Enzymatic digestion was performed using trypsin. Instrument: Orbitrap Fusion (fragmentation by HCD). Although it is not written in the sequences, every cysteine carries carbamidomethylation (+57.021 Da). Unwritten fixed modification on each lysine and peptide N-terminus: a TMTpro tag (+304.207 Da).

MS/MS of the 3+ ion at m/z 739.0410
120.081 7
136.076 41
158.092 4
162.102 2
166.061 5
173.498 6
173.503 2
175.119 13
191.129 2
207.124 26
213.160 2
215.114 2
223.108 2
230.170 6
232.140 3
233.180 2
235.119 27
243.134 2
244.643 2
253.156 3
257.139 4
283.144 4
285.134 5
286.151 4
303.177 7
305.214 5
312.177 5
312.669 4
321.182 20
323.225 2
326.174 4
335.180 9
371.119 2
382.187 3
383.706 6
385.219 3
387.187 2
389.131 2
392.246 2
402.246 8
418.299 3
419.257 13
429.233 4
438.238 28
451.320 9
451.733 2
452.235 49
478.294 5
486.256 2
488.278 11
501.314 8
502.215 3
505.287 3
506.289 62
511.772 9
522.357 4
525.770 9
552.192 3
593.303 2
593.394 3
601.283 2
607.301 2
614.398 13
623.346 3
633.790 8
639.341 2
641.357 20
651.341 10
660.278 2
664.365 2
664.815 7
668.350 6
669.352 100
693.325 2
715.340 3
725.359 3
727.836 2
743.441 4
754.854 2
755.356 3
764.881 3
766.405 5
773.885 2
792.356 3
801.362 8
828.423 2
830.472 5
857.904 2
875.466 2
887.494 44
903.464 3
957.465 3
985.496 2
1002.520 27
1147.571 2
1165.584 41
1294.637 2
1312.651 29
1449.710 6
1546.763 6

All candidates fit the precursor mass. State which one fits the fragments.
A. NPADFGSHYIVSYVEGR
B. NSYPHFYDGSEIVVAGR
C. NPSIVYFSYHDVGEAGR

NSYPHFYDGSEIVVAGR, listed as B.

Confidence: 0.99
Assignments: y1 175.119, y2 232.140, y3 303.177, y4 402.246, y5 501.314, y6 614.398, y7 743.441, y8 830.472, y9 887.494, y10 1002.520, y11 1165.584, y12 1312.651, y13 1449.710, y13(2+) 725.359, y14 1546.763, y14(2+) 773.885, b1 419.257, b2 506.289, b3 669.352, b4 766.405, b5 903.464, b5(2+) 452.235, b6(2+) 525.770, b7(2+) 607.301, b8(2+) 664.815, b9(2+) 693.325, b11(2+) 801.362, b12(2+) 857.904, y1-17 158.092, y2-17 215.114, y3-17 286.151, y4-17 385.219, y10-17 985.496, y11-18 1147.571, y12-18 1294.637, y14-18(2+) 764.881, b2-18 488.278, b3-18 651.341, b10-18(2+) 727.836, b11-18(2+) 792.356, a2 478.294, a3 641.357, a5 875.466, int(PH-28) 207.124, int(IV) 213.160, int(PH) 235.119, int(EI) 243.134, int(HF-28) 257.139, int(HF) 285.134, int(PHF) 382.187, int(GSEI) 387.187, int(DGSE) 389.131, int(SEIV) 429.233, int(PHFYD) 660.278, F immonium 120.081, Y immonium 136.076, whole tag 305.214